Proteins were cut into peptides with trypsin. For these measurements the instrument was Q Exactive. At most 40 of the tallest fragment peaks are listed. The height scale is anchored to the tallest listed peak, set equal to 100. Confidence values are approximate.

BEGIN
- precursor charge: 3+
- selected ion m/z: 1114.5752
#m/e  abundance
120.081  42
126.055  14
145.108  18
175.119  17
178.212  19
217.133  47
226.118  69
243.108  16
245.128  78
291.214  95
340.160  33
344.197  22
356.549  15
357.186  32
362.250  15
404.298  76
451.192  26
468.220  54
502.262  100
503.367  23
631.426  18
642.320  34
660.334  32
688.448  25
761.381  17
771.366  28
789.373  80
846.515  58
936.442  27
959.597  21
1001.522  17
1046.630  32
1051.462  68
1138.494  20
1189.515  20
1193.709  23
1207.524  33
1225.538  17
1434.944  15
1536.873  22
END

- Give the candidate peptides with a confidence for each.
  [iTRAQ4plex]-LEDGTEFDSSLPQNQPFVFSLGTGQVIK[iTRAQ4plex] - almost certain, 99%

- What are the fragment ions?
  b3	502.262
y1	291.214
b6	789.373
PF internal	245.128
y2	404.298
PQ internal	226.118
b8	1051.462
y7	846.515
PQNQ internal	468.220
PF-CO internal	217.133
Imm-F	120.081
b5-H2O	642.320
PQN internal	340.160
b10-H2O	1207.524
b5	660.334
y9	1046.630
b6-H2O	771.366
b7	936.442
y5	688.448
y10	1193.709
y3	503.367
PFV internal	344.197
y13	1536.873
y8	959.597
b9	1138.494
y4	631.426
cleaved tag	145.108
a6	761.381
b10	1225.538
QN internal	243.108

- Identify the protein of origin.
  Peptidyl-prolyl cis-trans isomerase FKBP2 (Fkbp2, P45878), residues 58 to 85.